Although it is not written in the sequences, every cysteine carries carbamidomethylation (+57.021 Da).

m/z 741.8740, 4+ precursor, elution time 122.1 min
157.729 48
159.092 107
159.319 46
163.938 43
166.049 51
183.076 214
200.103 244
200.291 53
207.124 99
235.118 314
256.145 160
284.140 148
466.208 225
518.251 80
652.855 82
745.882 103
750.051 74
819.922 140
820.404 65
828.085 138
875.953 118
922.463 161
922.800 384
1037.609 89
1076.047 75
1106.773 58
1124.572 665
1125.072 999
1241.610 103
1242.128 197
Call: AQPWPHPGQSQLFADLSREELTAVMR
Estimated confidence: 90%
Calculated mass: 2963.4712 Da
Mass error: -1.5 ppm
Share of listed intensity explained: 83%
Cleavages seen: 7 of 25
Protein: Amine oxidase [copper-containing] 2 (AOC2, O75106)
Position in protein: 44-69
Species: Homo sapiens
Precursor neutral mass: 2963.467 Da
Assignments: {"159.09": "imm W", "183.08": "b2-NH3", "200.10": "b2", "207.12": "internal PH-CO", "235.12": "internal PH", "256.15": "internal PW-CO", "284.14": "internal PW", "466.21": "b4-NH3", "518.25": "internal PWPH", "652.86": "y11²⁺", "745.88": "y13²⁺", "750.05": "y20³⁺", "828.09": "y22³⁺", "875.95": "y15²⁺", "922.46": "y24³⁺", "922.80": "y24³⁺ isotope", "1076.05": "y19²⁺", "1124.57": "y20²⁺", "1125.07": "y20²⁺ isotope"}

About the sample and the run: Species of origin: Homo sapiens. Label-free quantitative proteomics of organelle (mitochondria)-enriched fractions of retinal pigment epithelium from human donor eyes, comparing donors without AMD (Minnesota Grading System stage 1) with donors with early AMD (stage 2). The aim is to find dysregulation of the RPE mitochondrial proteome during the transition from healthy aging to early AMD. Sample conditions: material: retinal pigment epithelium, organelle-enriched fraction; clinical group: early AMD (Minnesota Grading System stage 2). The digesting enzyme was trypsin. Mass spectrometer: Orbitrap Fusion Lumos.